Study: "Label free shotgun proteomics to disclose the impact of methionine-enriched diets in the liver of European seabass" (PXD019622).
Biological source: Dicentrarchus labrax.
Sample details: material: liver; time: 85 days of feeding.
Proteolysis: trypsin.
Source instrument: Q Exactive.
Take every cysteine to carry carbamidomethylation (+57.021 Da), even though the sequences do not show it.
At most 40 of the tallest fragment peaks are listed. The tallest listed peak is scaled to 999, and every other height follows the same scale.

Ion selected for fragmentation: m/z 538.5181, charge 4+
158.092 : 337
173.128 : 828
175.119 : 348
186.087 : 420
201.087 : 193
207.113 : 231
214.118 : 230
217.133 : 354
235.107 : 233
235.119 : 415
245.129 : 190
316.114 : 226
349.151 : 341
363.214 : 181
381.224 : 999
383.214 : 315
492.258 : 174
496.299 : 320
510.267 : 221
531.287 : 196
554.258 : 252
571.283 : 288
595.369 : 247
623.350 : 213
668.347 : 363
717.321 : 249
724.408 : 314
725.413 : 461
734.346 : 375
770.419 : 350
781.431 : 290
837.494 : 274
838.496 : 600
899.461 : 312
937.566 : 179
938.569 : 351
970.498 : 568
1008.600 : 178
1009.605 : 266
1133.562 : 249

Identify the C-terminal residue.
Lysine, K.

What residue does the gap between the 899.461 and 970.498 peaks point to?
The gap amounts to 71.037; the matching residue is alanine (A) at residue mass 71.037.

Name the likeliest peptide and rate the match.
DKNVNYVNAYAEFIEPHK
Assignment confidence: 99%
Could also be: none found

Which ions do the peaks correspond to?
ion	m/z
NAY internal	349.151
y3-H2O	363.214
y3	381.224
y4-H2O	492.258
y4	510.267
b5-NH3	554.258
b5	571.283
y5	623.350
b6-NH3	717.321
b6	734.346
y6	770.419
y7	899.461
y8	970.498
y9	1133.562
Likely also present: GAGTDEAAVIEVLAHR, charge 3, m/z 536.95; its peaks: y1 175.119, b3 186.087, y3 383.214, y4 496.299, y5 595.369, y6 724.408, y7 837.494